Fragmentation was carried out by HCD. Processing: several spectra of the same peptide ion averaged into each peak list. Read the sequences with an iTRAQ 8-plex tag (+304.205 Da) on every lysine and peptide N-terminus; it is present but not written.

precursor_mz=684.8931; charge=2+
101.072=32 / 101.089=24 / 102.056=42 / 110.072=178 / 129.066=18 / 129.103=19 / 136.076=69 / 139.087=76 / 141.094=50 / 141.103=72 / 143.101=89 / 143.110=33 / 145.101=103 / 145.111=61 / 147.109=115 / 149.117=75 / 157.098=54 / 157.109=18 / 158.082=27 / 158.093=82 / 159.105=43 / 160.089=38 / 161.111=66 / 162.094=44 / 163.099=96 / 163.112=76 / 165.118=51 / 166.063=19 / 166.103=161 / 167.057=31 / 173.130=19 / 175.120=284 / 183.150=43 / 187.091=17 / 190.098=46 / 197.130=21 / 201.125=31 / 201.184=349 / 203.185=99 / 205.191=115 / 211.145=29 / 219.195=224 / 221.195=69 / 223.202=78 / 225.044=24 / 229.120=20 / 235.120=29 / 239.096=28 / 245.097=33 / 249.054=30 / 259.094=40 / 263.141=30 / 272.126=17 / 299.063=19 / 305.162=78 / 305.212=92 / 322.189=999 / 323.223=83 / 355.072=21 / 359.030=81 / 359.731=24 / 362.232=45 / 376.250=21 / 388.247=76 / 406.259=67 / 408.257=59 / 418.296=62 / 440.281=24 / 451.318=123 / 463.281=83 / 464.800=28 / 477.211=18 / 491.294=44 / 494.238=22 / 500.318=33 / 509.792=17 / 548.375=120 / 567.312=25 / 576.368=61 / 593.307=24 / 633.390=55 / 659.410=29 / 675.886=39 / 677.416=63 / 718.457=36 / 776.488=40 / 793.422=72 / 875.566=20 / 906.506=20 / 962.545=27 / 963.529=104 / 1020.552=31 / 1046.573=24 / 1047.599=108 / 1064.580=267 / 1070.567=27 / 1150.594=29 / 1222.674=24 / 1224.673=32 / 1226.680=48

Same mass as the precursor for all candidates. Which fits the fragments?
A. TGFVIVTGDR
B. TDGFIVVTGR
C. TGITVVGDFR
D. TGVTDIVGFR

Best fit: C
Totals of matched b and y ions: 5 for A, 3 for B, 13 for C and 7 for D.

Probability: 99%
Peaks accounted for:
y1-H2O+ 157.109
y1-NH3+ 158.093
y1+ 175.120
int(VGD) 272.126
y2-NH3+ 305.162
cleaved tag 305.212
y2+ 322.189
b1+ 406.259
b2+ 463.281
y4-NH3+ 477.211
y4+ 494.238
a3+ 548.375
b3+ 576.368
y5+ 593.307
b4-H2O+ 659.410
precursor-H2O++ 675.886
b4+ 677.416
b5+ 776.488
y7+ 793.422
y8+ 906.506
y9+ 963.529
b8+ 1047.599